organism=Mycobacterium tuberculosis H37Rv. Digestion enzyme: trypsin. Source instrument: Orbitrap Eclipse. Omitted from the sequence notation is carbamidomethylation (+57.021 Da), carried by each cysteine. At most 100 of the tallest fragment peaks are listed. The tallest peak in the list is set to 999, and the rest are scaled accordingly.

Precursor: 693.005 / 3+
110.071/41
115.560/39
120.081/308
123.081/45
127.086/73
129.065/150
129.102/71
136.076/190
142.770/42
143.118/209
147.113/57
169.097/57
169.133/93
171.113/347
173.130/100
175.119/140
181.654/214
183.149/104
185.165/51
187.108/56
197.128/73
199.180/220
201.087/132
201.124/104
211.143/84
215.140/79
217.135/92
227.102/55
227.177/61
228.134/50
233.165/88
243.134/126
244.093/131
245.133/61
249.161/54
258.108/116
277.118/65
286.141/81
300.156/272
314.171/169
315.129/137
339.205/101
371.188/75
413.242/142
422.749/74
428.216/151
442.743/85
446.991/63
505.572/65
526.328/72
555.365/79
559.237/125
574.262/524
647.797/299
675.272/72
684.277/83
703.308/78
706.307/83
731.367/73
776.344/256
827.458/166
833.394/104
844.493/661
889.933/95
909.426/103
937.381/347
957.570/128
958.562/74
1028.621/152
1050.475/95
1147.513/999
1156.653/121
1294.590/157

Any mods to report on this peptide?
No, there is none to report.

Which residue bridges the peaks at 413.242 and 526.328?
The distance between the peaks is 113.086, which fits the residue mass of leucine or isoleucine (L/I), 113.084.

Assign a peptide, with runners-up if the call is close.
VAELLGAEFPICAFSHCR, very strong

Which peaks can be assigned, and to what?
y1 175.119; y4 559.237; y5 706.307; y7 937.381; y8 1050.475; y9 1147.513; y9 2+ 574.262; y10 1294.590; y10 2+ 647.797; y13 2+ 776.344; b2 171.113; b3 300.156; b4 413.242; b5 526.328; y11-H2O 2+ 703.308; a2 143.118; int GA 129.065; int PI-CO 183.149; int LL-CO 199.180; int AE 201.087; int PI 211.143; int EL-CO 215.140; int LL 227.177; int EL 243.134; int GAE 258.108; int EF 277.118; int AEL 314.171; imm. H 110.071; imm. F 120.081
Further peaks fit a co-eluting peptide: IDGAALPWSLTLK, charge 2, m/z 692.90; its peaks: y1 147.113; b3 286.141; b5 428.216; y7 844.493; y9 1028.621